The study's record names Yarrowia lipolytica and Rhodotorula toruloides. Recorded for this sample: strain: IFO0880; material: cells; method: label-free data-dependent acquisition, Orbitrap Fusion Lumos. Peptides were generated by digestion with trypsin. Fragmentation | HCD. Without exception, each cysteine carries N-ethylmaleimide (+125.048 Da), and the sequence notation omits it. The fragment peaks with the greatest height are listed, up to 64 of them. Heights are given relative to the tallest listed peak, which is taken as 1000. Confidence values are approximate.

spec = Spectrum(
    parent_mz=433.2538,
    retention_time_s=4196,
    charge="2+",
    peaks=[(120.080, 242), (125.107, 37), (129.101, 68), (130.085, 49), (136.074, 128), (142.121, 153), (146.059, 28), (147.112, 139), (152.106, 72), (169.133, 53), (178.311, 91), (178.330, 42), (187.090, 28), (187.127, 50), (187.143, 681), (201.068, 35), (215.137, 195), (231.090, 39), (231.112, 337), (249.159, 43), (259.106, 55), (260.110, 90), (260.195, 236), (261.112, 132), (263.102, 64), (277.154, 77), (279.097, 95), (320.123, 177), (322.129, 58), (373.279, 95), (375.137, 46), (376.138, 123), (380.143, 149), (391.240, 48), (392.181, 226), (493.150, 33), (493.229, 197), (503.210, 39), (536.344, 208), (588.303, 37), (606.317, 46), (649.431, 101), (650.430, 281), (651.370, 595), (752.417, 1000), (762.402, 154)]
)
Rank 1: LTDYLIK
Chance of being right: 0.99
Calculated mass: 864.4957 Da
Intensity explained: 62%
Backbone bonds with an ion: 6 of 6
Precursor neutral mass: 864.493 Da
Specificity: one end was not made by the enzyme
Order taken from the database: none
Peak annotations:
129.101 y1-H2O
130.085 y1-NH3
136.074 imm Y
147.112 y1
187.143 a2
215.137 b2
249.159 int. YL-CO
260.195 y2
277.154 int. YL
279.097 int. DY
373.279 y3
380.143 int. TDY
392.181 int. DYL
493.229 b4
536.344 y4
588.303 b5-H2O
606.317 b5
651.370 y5
752.417 y6